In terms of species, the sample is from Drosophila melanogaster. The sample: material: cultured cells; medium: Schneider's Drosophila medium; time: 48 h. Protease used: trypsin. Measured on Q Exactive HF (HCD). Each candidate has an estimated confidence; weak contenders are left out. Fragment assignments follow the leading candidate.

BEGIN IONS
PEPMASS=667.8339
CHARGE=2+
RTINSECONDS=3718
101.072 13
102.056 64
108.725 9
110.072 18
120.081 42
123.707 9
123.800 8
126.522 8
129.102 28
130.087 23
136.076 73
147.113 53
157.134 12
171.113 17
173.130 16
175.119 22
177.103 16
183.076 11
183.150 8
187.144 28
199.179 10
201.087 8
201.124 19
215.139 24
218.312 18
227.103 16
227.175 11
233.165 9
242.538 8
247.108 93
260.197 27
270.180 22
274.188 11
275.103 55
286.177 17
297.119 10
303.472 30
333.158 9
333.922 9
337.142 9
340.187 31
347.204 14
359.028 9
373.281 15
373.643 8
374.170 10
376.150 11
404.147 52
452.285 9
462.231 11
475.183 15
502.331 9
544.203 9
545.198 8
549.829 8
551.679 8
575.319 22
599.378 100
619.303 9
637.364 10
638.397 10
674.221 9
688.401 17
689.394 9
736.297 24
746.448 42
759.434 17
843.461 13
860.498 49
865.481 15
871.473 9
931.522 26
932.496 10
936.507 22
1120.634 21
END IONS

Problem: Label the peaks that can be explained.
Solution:
147.11 y1
260.20 y2
373.28 y3
502.33 y4
599.38 y5
746.45 y6
860.50 y7
931.52 y8
275.10 b2
404.15 b3
475.18 b4
736.30 b6
129.10 y1-H2O
130.09 y1-NH3
843.46 y7-NH3
247.11 a2
376.15 a3
183.08 int(EA-H2O)
199.18 int(LL-CO)
201.09 int(EA)
227.10 int(PE)
227.18 int(LL)
333.16 int(ANF)
340.19 int(PEL)
374.17 int(FPE)
101.07 imm(Q)
102.06 imm(E)
120.08 imm(F)
136.08 imm(Y)

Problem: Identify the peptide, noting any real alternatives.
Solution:
* (-17.03)-QYEANFPELLK (0.99)